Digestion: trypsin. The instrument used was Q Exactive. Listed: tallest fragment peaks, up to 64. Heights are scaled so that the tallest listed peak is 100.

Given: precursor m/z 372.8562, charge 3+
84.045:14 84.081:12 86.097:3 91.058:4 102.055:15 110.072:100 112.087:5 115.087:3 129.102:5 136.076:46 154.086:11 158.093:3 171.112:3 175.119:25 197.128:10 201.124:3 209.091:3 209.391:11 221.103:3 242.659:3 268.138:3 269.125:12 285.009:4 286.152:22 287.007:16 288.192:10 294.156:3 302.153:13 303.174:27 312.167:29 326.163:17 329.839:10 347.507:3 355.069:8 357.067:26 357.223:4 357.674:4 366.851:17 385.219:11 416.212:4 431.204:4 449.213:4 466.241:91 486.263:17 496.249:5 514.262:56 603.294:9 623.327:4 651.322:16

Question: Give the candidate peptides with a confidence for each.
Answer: ERVEHYQR (firm)

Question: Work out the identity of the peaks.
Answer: H immonium at 110.072; y3 at 466.241; b4 at 514.262; Y immonium at 136.076; y2 at 303.174; y1 at 175.119; b2 at 286.152; p-18^3 at 366.851; b5^2 at 326.163; b5 at 651.322; a1 at 102.055; E-18 immonium at 84.045; y4^2 at 302.153; b2-17 at 269.125; b3 at 385.219; y7^3 at 329.839; y4 at 603.294; b4-18 at 496.249; R-17 immonium at 112.087; y6^2 at 416.212; y5-18^2 at 357.674; a5 at 623.327; y3-17 at 449.213; a3 at 357.223; b2-18 at 268.138; y1-17 at 158.093